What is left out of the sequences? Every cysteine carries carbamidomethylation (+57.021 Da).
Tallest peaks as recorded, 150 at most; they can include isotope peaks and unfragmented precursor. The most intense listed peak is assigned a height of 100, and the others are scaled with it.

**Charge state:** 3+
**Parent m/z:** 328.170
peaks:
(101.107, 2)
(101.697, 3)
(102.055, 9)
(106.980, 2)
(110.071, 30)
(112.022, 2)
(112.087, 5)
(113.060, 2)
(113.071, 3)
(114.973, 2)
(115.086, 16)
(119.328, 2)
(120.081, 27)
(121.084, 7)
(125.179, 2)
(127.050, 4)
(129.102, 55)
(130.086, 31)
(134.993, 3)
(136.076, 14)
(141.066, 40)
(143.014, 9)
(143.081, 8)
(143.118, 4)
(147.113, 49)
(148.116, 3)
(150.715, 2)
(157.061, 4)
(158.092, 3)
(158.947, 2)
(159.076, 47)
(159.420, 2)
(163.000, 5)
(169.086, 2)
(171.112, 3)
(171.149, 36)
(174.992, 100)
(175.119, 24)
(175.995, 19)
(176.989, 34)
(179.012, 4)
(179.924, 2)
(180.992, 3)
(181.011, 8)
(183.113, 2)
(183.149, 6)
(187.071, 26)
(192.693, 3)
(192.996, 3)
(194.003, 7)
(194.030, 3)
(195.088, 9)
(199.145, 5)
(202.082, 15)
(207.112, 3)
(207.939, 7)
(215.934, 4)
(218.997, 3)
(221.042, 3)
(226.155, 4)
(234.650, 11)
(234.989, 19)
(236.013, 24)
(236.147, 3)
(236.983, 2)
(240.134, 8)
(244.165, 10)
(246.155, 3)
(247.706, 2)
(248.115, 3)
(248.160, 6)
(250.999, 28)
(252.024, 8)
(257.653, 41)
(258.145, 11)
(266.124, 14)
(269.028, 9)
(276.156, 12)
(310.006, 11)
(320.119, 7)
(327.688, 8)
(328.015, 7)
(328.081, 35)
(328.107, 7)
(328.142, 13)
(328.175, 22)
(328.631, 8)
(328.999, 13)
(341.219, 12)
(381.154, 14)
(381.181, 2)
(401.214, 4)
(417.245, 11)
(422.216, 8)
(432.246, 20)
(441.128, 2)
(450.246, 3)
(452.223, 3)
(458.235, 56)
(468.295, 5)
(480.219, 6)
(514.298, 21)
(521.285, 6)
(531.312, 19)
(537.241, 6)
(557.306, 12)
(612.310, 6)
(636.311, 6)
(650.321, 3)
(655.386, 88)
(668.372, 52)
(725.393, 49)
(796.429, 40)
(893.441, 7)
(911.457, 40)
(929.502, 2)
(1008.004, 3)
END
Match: ADAGHVGVEK
Chance of being right: 99%
Other possibilities: n/a
Formula: C41H67N13O15; Calculated mass: 981.4880 Da; Explained intensity: 33%; Order taken from the database: G7-V8
Peaks accounted for:
imm K 101.107
imm E 102.055
imm H 110.071
y(1)-H2O+ 129.102
y(1)-NH3+ 130.086
y(1)+ 147.113
y(1)+ iso1 148.116
a(2)+ 159.076
b(2)+ 187.071
y(2)-H2O+ 258.145
AGH internal 266.124
y(2)+ 276.156
DAGH internal 381.154
y(4)+ 432.246
y(5)+ 531.312
y(6)+ 668.372
y(7)+ 725.393
y(8)+ 796.429
y(9)-H2O+ 893.441
y(9)+ 911.457

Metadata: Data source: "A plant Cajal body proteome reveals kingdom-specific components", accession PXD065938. Sample organism: Nicotiana benthamiana. Conditions of this sample: material: leaf nuclear fractions and isolated Cajal bodies; extract: fluorescence-activated sorted nuclei and particles, crosslink reversed; method: label-free, Orbitrap Exploris 480, top20 HCD; pooled peak list. Proteins were proteolysed with trypsin. Peaks come from MaxQuant's processed lists, in which most multiply charged fragments are given as 1+.